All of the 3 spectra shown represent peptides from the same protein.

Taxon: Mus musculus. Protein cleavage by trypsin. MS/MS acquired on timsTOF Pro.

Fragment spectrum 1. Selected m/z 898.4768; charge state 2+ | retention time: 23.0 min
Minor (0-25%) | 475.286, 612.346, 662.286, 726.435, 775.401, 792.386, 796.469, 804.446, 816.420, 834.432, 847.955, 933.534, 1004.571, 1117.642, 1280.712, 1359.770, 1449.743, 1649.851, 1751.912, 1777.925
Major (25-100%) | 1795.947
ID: TSGNVGYLAHAIHQVTK (prob. 0.99)
Peak annotations: [(475.29, "y4"), (612.35, "y5"), (796.47, "y7"), (933.53, "y8"), (1004.57, "y9"), (1117.64, "y10"), (1280.71, "y11"), (804.45, "y15++"), (847.96, "y16++"), (792.39, "b8"), (1449.74, "b14"), (1649.85, "b16"), (662.29, "b7-NH3"), (816.42, "b16-H2O++"), (1795.95, "parent")]

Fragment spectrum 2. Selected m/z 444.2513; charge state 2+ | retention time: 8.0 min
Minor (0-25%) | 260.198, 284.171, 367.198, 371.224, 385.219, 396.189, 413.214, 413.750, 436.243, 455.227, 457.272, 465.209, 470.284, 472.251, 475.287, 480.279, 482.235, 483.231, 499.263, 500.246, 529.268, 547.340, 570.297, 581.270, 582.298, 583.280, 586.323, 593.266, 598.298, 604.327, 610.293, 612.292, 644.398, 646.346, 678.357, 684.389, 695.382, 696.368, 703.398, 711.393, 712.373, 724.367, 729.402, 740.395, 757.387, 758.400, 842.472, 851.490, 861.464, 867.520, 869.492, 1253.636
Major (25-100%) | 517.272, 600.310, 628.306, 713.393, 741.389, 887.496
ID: (fo)-RVESQLK (prob. 0.90)
Peak annotations: [(260.20, "y2"), (475.29, "y4"), (604.33, "y5"), (703.40, "y6"), (284.17, "b2"), (413.21, "b3"), (500.25, "b4"), (628.31, "b5"), (741.39, "b6"), (457.27, "y4-H2O"), (586.32, "y5-H2O"), (396.19, "b3-NH3"), (482.24, "b4-H2O"), (610.29, "b5-H2O"), (724.37, "b6-NH3"), (385.22, "a3"), (472.25, "a4"), (600.31, "a5"), (713.39, "a6"), (887.50, "parent")]

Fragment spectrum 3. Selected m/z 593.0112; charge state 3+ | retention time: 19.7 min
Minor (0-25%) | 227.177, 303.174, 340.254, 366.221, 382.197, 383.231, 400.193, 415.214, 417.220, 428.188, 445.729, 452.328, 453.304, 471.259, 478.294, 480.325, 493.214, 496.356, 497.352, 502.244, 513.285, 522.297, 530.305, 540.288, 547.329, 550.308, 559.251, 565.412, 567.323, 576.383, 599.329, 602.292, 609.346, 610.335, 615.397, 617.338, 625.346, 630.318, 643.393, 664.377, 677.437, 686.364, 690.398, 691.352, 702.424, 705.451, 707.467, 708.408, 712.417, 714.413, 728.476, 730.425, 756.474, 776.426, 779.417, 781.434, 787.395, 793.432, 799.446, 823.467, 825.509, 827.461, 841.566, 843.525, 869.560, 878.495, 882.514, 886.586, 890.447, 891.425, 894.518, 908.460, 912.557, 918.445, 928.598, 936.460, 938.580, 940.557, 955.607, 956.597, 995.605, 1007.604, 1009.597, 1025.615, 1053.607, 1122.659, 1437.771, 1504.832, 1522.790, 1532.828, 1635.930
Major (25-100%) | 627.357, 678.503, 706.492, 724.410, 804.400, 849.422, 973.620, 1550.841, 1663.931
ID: ILIRPLYSN(-nh3)PPLNGAR (prob. 0.90)
Peak annotations: [(303.17, "y3"), (417.22, "y4"), (530.31, "y5"), (627.36, "y6"), (724.41, "y7"), (908.46, "y9"), (1437.77, "y13"), (1550.84, "y14"), (1663.93, "y15"), (227.18, "b2"), (340.25, "b3"), (496.36, "b4"), (706.49, "b6"), (869.56, "b7"), (956.60, "b8"), (1053.61, "b9"), (400.19, "y4-NH3"), (513.29, "y5-NH3"), (610.34, "y6-NH3"), (804.40, "y8-NH3"), (890.45, "y9-H2O"), (891.43, "y9-NH3"), (445.73, "y9-H2O++"), (1532.83, "y14-H2O"), (823.47, "y15-H2O++"), (576.38, "b5-NH3"), (938.58, "b8-H2O"), (567.32, "b10-NH3++"), (793.43, "b15-NH3++"), (678.50, "a6"), (841.57, "a7"), (928.60, "a8"), (1025.62, "a9")]

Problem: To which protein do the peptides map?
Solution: Aspartate aminotransferase, mitochondrial (Got2, P05202).

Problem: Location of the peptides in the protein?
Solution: RVESQLK (303-309), ILIRPLYSNPPLNGAR (310-325), TSGNVGYLAHAIHQVTK (414-430).

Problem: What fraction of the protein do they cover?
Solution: 40 of the 430 residues, or 9%.